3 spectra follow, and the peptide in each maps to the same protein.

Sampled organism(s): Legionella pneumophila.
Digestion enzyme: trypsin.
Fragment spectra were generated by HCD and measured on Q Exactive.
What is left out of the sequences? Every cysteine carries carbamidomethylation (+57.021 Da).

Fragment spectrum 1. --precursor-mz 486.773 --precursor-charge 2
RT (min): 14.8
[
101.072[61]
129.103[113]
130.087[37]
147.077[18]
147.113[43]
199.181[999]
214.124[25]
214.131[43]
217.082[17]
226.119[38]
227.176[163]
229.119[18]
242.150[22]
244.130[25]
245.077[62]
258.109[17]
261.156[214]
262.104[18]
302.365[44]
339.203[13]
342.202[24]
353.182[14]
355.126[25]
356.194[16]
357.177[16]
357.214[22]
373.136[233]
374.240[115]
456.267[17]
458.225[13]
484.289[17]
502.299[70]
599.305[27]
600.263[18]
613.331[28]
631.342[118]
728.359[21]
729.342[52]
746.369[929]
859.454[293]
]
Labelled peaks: 147.113 y1 +K, 261.156 y2 +N, 374.240 y3 +L, 502.299 y4 +Q, 631.342 y5 +E, 746.369 y6 +D, 859.454 y7 +I, 227.176 b2 +II, 342.202 b3 +D, 599.305 b5 +EQ, 129.103 y1-H2O, 130.087 y1-NH3, 244.130 y2-NH3, 357.214 y3-NH3, 484.289 y4-H2O, 613.331 y5-H2O, 728.359 y6-H2O, 729.342 y6-NH3, 199.181 a2, 217.082 internal DE-CO, 229.119 internal ID, 242.150 internal QL, 245.077 internal DE, 258.109 internal EQ, 355.126 internal DEQ-H2O, 356.194 internal QLN, 373.136 internal DEQ, 101.072 imm. Q
ID: IIDEQLNK [secure]

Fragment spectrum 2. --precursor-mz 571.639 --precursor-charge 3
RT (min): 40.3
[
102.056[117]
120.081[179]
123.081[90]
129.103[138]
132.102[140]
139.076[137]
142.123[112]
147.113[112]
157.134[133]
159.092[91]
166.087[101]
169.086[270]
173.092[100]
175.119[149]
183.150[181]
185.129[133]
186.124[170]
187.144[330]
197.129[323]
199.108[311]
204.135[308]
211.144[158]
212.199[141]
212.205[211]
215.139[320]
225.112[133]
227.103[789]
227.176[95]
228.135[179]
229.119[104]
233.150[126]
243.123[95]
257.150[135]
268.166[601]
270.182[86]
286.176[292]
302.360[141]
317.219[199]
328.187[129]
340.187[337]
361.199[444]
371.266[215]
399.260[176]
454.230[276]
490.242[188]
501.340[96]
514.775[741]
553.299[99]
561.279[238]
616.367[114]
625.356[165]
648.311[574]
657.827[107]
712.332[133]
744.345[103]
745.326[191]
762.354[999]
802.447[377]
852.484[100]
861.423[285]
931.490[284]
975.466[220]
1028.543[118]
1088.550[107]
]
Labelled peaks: 175.119 y1 +R, 361.199 y2 +W, 490.242 y3 +E, 561.279 y4 +A, 648.311 y5 +S, 762.354 y6 +N, 861.423 y7 +V, 975.466 y8 +N, 1088.550 y9 +L, 657.827 y11^2 +PE, 215.139 b2 +IT, 286.176 b3 +A, 399.260 b4 +L, 625.356 b6 +PE, 852.484 b8 +LN, 744.345 y6-H2O, 745.326 y6-NH3, 197.129 b2-H2O, 268.166 b3-H2O, 187.144 a2, 371.266 a4, 157.134 internal AL-CO, 173.092 internal TA, 185.129 internal AL, 199.108 internal PE-CO, 227.103 internal PE, 228.135 internal LN, 454.230 internal PELN, 553.299 internal PELNV, 102.056 imm. E, 159.092 imm. W
ID: ITALPELNVNSAEWR [secure]
Another precursor seems to contribute: LPEWDAIIGK [z=2] - 147.113 y1, 204.135 y2, 211.144 b2, 317.219 y3, 340.187 b3, 501.340 y5, 616.367 y6, 712.332 b6, 802.447 y7, 931.490 y8, 1028.543 y9

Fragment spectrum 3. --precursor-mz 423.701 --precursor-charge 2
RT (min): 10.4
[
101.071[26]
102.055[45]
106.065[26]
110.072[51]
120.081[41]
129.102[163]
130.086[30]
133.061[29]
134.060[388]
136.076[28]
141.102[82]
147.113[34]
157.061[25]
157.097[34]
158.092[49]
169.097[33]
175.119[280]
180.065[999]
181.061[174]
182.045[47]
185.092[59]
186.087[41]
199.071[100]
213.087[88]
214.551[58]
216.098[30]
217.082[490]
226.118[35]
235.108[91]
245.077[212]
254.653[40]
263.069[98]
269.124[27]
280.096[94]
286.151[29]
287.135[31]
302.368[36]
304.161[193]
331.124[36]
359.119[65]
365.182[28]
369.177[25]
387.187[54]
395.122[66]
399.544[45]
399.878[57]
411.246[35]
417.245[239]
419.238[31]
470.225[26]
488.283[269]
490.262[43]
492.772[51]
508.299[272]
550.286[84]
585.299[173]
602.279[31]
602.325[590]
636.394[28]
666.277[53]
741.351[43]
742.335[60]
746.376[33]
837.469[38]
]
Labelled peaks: 175.119 y1 +R, 304.161 y2 +E, 417.245 y3 +L, 488.283 y4 +A, 602.325 y5 +N, 245.077 b2 +DE, 359.119 b3 +N, 158.092 y1-NH3, 286.151 y2-H2O, 287.135 y2-NH3, 585.299 y5-NH3, 217.082 a2, 331.124 a3, 102.055 imm. E
ID: DENALER [secure]

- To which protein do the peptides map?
  DotC (dotC, A0A128XJK1).

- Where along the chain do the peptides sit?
  IIDEQLNK (78-85), ITALPELNVNSAEWR (249-263), DENALER (269-275).

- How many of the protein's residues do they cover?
  10% of the protein: 30 of 303 residues.